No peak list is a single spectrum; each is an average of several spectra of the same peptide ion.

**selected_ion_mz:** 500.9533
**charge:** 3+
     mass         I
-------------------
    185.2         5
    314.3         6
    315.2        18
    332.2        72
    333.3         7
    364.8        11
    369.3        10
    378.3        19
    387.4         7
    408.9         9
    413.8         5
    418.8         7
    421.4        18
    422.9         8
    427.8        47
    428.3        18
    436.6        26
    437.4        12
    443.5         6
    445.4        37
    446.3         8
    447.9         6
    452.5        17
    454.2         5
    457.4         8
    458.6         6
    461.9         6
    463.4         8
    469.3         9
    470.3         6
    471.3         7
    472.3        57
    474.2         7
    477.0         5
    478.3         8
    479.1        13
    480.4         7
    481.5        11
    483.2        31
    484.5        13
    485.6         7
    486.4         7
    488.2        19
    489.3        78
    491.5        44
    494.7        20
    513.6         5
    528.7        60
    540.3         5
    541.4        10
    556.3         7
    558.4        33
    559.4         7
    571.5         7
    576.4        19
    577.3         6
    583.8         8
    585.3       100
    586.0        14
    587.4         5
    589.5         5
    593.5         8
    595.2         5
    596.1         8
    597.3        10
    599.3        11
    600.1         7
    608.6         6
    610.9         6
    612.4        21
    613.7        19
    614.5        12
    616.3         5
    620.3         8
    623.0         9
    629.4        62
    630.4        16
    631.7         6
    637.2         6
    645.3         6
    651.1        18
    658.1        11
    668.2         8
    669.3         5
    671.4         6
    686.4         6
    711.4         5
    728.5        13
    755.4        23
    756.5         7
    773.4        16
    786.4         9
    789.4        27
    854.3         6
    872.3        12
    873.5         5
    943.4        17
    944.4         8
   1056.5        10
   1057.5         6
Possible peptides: {"M(ox)PLLQSSVALLGQK": "almost certain, 99%"}
Modifications: oxidation on M1 | Elemental formula: C66H117N17O20S | Share of listed intensity explained: 51% | Order not shown by the fragments: M1-L4, G12-K14
Peaks accounted for:
| m/z | ion |
|---|---|
| 315.2 | y3-NH3+ or y6++ |
| 332.2 | y3+ |
| 364.8 | y7++ |
| 378.3 | b7-H2O++ |
| 427.8 | b8-H2O++ |
| 436.6 | b8++ |
| 445.4 | y4+ |
| 446.3 | y4+ iso1 |
| 463.4 | b9-H2O++ |
| 471.3 | b4+ |
| 472.3 | b9++ |
| 528.7 | b10++ |
| 541.4 | y5-NH3+ |
| 558.4 | y5+ |
| 559.4 | y5+ iso1 |
| 576.4 | b11-H2O++ |
| 585.3 | b11++ |
| 599.3 | b5+ |
| 612.4 | y6-NH3+ |
| 629.4 | y6+ |
| 630.4 | y6+ iso1 |
| 686.4 | b6+ |
| 728.5 | y7+ |
| 755.4 | b7-H2O+ |
| 756.5 | b7-H2O+ iso1 |
| 773.4 | b7+ |
| 872.3 | b8+ |
| 943.4 | b9+ |
| 944.4 | b9+ iso1 |
| 1056.5 | b10+ |
| 1057.5 | b10+ iso1 |

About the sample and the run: Organism: Schizosaccharomyces pombe. The technique used to fragment the peptides was CID. MS2 resolution: low (0.5 m/z tolerance).